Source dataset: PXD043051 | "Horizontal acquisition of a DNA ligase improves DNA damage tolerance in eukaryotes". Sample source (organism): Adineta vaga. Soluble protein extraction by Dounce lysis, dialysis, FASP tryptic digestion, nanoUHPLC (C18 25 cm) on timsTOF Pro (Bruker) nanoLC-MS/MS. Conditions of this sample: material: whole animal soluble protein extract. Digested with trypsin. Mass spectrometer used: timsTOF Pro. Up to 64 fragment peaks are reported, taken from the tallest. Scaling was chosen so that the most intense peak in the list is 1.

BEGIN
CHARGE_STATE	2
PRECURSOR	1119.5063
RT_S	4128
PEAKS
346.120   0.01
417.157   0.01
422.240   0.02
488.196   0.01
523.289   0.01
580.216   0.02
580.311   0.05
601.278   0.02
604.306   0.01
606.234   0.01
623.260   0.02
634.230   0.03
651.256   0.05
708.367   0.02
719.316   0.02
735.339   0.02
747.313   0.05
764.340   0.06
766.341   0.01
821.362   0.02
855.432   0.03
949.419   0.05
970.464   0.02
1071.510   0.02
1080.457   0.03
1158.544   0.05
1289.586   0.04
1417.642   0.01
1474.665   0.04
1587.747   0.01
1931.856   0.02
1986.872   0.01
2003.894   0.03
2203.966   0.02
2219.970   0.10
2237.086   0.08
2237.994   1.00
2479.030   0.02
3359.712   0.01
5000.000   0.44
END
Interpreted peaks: y3+ +FQK (422.240) | y4+ +T (523.289) | y5+ +G (580.311) | y6+ +Q (708.367) | y7+ +F (855.432) | y8+ +D (970.464) | y9+ +T (1071.510) | y10+ +S (1158.544) | y11+ +M (1289.586) | y12+ +Q (1417.642) | y13+ +G (1474.665) | y14+ +L (1587.747) | y18+ (2003.894) | b5+ (580.216) | b6+ +A (651.256) | b7+ +L (764.340) | b8+ +G (821.362) | b9+ +Q (949.419) | b10+ +M (1080.457) | y18-NH3+ (1986.872) | b6-NH3+ (634.230) | b7-NH3+ (747.313) | a6+ (623.260) | precursor+ (2237.994) | int. AC[+57.0215]N (346.120) | int. AAC[+57.0215]N (417.157)
First choice: YAAC[+57.0215]NALGQMSTDFQGTFQK
Probability: 0.50
Alternative assignments: YAAC[+57.0215]NAIGQMSTDFQGTFQK (prob. 0.50)
Precursor neutral mass: 2236.998 Da